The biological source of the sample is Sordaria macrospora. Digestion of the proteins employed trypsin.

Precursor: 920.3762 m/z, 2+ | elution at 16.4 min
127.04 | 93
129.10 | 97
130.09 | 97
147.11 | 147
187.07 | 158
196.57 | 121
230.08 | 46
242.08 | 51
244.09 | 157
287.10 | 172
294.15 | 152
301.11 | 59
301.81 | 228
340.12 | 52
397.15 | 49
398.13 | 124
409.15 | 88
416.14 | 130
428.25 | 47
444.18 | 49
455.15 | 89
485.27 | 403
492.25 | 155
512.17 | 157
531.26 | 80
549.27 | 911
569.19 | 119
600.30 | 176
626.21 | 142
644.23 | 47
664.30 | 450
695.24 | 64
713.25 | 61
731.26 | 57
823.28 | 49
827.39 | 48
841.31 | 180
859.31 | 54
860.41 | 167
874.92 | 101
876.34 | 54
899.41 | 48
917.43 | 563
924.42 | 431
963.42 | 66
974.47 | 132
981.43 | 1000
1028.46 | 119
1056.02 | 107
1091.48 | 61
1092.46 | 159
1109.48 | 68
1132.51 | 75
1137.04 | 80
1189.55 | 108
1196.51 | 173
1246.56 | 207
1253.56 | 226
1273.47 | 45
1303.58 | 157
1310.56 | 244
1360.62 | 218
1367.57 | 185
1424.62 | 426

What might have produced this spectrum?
{"DGGGEGGGGSQGPYDGPTM[+15.9949]K": 0.99}

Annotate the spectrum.
mz,ion
129.10,y1-H2O
130.09,y1-NH3
147.11,y1
187.07,int(GE)
230.08,b3
244.09,int(GGE)
287.10,b4
294.15,y2
301.11,int(GGGE)
398.13,b5-H2O
416.14,b5
428.25,y4-CH4SO
455.15,b6-H2O
485.27,y5-CH4SO
492.25,y4
512.17,b7-H2O
531.26,y5-H2O
549.27,y5
569.19,b8-H2O
600.30,y6-CH4SO
626.21,b9-H2O
644.23,b9
664.30,y6
713.25,b10-H2O
731.26,b10
841.31,b11-H2O
859.31,b11
917.43,y9-CH4SO
924.42,y8
963.42,y9-H2O
981.43,y9
1091.48,y10-H2O
1092.46,y10-NH3
1109.48,y10
1189.55,y12-CH4SO
1196.51,y11
1253.56,y12
1273.47,b15-H2O
1310.56,y13
1360.62,y15-CH4SO
1367.57,y14
1424.62,y15

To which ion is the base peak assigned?
Ion y9 is the peak at m/z 981.43: the last 9 residues (GPYDGPTMK), charge 1+.

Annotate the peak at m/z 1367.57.
The identity of the m/z 1367.57 peak is y14: the last 14 residues (GGGSQGPYDGPTMK), charge 1+.

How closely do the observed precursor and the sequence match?
Theoretical m/z = 920.3761, thus error = +0.1 ppm.

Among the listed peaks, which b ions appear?
b3, b4, b5, b9, b10 and b11.